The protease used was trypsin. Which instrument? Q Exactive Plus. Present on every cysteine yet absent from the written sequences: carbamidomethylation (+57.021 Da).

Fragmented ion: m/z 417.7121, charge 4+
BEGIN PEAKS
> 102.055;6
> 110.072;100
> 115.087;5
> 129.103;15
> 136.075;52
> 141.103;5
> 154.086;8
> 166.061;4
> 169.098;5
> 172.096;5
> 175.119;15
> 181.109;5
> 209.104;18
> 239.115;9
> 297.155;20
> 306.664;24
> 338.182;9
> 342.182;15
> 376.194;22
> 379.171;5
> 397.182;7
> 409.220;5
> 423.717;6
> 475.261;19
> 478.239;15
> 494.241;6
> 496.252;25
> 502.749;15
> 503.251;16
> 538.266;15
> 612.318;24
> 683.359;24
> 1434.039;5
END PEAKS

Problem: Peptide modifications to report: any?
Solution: No, none to report.

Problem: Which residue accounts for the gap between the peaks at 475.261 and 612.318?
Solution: Difference 137.057, in line with histidine (H) (residue mass 137.059).

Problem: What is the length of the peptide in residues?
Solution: Residue count: 16.

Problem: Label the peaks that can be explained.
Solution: 110.072 imm. H | 136.075 imm. Y | 141.103 int(PA-CO) | 169.098 int(PA) | 175.119 y1 | 181.109 int(HA-CO) | 209.104 int(HA) | 239.115 int(TH) | 297.155 b6²⁺ | 306.664 y5²⁺ | 338.182 b3 | 342.182 y6²⁺ | 376.194 y3 | 397.182 int(THAS) | 409.220 b4 | 423.717 y7²⁺ | 475.261 y4 | 478.239 b5-H2O | 494.241 y9-NH3²⁺ | 496.252 b5 | 502.749 y9²⁺ | 503.251 y9²⁺ M+1 | 538.266 y10²⁺ | 612.318 y5 | 683.359 y6

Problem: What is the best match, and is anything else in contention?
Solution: VTHASPAGTYAHVSNR
Confidence: 99%

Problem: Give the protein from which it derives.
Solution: Alkaline phosphatase (5571448, A0A0P6JST2), residues 214 to 229 (shared; other genes: 1).